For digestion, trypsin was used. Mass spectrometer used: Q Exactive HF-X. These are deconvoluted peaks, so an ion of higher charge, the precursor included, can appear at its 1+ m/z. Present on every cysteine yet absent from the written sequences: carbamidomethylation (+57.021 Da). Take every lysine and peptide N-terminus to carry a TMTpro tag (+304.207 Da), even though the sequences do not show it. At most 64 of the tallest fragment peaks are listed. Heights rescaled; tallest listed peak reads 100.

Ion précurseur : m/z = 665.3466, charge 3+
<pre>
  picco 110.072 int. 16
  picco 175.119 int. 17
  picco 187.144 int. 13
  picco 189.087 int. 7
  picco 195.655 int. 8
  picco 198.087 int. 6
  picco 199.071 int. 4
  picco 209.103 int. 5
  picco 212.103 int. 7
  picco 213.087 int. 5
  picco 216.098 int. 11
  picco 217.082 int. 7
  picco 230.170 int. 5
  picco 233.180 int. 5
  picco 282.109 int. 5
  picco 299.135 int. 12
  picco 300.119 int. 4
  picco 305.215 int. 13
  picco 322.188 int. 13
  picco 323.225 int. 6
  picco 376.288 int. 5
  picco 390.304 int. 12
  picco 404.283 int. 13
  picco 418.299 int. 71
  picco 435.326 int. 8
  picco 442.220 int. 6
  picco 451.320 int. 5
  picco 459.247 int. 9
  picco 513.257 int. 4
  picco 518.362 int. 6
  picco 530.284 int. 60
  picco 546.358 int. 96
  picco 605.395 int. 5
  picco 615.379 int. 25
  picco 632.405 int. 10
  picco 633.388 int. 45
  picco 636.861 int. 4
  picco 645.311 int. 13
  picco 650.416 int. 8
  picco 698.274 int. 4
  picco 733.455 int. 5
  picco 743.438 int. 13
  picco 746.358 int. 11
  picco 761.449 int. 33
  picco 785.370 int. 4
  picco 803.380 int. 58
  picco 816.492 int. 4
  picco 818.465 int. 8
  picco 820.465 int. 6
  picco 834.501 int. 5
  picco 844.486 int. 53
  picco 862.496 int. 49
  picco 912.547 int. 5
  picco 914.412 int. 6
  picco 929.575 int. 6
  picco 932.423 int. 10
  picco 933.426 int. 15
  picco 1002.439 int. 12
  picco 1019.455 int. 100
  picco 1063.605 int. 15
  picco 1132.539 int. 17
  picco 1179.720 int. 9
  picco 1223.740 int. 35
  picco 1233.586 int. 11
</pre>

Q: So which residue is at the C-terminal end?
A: Arginine, R.

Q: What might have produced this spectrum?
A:
1. IQSQTISEGTDAHFR: 99%

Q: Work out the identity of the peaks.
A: 110.07 is imm H, 175.12 is y1, 189.09 is internal SE-CO, 198.09 is internal QS-H2O, 199.07 is internal SE-H2O, 209.10 is internal AH, 216.10 is internal QS, 217.08 is internal SE, 305.22 is intact tag, 322.19 is y2, 390.30 is a1, 418.30 is b1, 442.22 is y3-NH3, 459.25 is y3, 513.26 is y4-NH3, 518.36 is a2, 530.28 is y4, 546.36 is b2, 605.40 is a3, 615.38 is b3-H2O, 633.39 is b3, 645.31 is y5, 733.46 is a4, 743.44 is b4-H2O, 746.36 is y6, 761.45 is b4, 785.37 is y7-H2O, 803.38 is y7, 834.50 is a5, 844.49 is b5-H2O, 862.50 is b5, 914.41 is y8-H2O, 932.42 is y8, 1019.46 is y9, 1132.54 is y10, 1233.59 is y11

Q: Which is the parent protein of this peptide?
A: Titin (TTN, A0A9F5I8Y1), residues 2063 to 2077.

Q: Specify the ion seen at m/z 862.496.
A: The peak at m/z 862.496 comes from b5, that is, the first 5 residues (IQSQT), charge 1+.

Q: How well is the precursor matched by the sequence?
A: The computed m/z is 665.3469; the error is therefore -0.5 ppm.